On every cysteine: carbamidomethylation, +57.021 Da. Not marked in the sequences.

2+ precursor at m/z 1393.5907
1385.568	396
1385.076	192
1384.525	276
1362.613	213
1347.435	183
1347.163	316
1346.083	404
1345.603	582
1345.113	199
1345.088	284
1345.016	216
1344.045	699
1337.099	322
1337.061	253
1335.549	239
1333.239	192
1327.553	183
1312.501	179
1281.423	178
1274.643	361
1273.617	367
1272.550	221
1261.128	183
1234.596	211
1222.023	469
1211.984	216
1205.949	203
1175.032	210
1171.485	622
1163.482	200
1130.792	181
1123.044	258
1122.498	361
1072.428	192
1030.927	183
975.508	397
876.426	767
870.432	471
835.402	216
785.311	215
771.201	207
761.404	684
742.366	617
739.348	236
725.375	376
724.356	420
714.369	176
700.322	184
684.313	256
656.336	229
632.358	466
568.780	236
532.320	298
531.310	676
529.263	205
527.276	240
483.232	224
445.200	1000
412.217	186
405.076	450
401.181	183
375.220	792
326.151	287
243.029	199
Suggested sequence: NTQTPTVQEES[Phospho]EEEEVDETGVEVK
Conf.: 98%
Close rivals: n/a
PTMs: phosphorylation on S11; Chemical formula: C110H177N28O54P; Theoretical neutral mass: 2785.1703 Da; Precursor error: -1.2 ppm; Precursor neutral mass: 2785.167 Da; Termini: one end was not made by the enzyme; Residues whose order the peaks leave open: N1-Q3, P5-T6, E9-E12, G20-V21, E22-K24
What each peak is: y3 (375.220) | b4 (445.200) | y5 (531.310) | y6 (632.358) | PTVQEE internal (684.313) | a7 (714.369) | b7-18 (724.356) | b7 (742.366) | y7 (761.404) | b8 (870.432) | y8 (876.426) | y9 (975.508) | y18(2+) (1072.428) | y20-98(2+) (1122.498) | y20(2+) (1171.485) | y21(2+) (1222.023) | y23-18(2+) (1327.553) | y12-17 (1345.603) | y12 (1362.613) | parent-17(2+) (1385.076) | parent-17(2+) iso1 (1385.568)

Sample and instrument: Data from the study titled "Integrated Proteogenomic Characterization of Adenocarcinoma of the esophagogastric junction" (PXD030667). The sample was sourced from Homo sapiens. Digestion enzyme: trypsin. The instrument in this experiment was autoflex.